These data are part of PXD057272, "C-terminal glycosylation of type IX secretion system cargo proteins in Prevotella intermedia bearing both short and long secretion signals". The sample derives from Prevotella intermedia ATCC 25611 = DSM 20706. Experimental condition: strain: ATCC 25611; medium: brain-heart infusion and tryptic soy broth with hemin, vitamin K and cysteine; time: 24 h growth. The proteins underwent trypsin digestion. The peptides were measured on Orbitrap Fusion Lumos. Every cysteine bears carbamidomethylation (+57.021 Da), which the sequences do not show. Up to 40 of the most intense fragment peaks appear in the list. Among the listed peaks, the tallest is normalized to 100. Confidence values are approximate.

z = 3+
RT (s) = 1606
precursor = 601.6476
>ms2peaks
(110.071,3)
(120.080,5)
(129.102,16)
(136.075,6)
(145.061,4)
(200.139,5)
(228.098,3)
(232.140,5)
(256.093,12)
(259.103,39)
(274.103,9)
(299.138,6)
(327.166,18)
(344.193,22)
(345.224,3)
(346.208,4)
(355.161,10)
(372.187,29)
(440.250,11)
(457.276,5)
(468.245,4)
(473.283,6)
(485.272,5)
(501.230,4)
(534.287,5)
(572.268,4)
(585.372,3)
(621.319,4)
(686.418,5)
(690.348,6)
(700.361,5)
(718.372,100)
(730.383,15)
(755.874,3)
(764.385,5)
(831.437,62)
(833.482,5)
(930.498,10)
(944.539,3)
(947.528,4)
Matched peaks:
| m/z | ion |
|---|---|
| 930.498 | y8-NH3 |
| 764.385 | y14++ |
| 686.418 | y6 |
| 120.080 | Imm-F |
| 534.287 | y9-NH3++ |
| 833.482 | y7 |
| 947.528 | y8 |
| 110.071 | Imm-H |
| 585.372 | y5 |
| 755.874 | y14-NH3++ |
Suggested sequence: FKNSNGAHNFTIVTPR - 90%
Chemical formula: C80H123N25O23 | Monoisotopic mass: 1801.9224 Da | Error: -0.8 ppm | Order not shown by the fragments: F1-K2, N3-H8, I12-R16